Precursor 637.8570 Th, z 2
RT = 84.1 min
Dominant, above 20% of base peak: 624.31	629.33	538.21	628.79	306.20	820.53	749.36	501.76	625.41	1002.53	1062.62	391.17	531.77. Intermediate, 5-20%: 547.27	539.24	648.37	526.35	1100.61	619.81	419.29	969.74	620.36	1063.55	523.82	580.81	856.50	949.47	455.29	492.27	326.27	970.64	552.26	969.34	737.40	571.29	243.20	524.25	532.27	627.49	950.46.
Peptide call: LVLEATTQLMR (0.99)
Mods: none
Precursor mass error: -5.5 ppm
Bond coverage: 9 of 10
Organism: Prymnesium parvum
Observed mass: 1273.699 Da
Residues whose order the peaks leave open: L1-V2
Fragment annotation:
628.79: parent-H2O^2
306.20: y2
820.53: y7
749.36: y6
1062.62: y9
531.77: y9^2
547.27: y4
648.37: y5
526.35: b5
1100.61: b10
419.29: y3
969.74: b9
1063.55: y9 isotope
856.50: b8
949.47: y8
455.29: b4
326.27: b3
970.64: b9 isotope
627.49: b6
950.46: y8 isotope

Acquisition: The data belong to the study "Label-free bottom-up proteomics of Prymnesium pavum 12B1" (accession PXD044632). Source species: Prymnesium parvum. Experimental condition: strain: 12B1; material: lyophilized cell pellet; extract: tryptic peptides (urea/SDS lysate). Digestion was done with trypsin. Which instrument and fragmentation? Orbitrap Fusion and CID. Fragment tolerance: 0.5 m/z.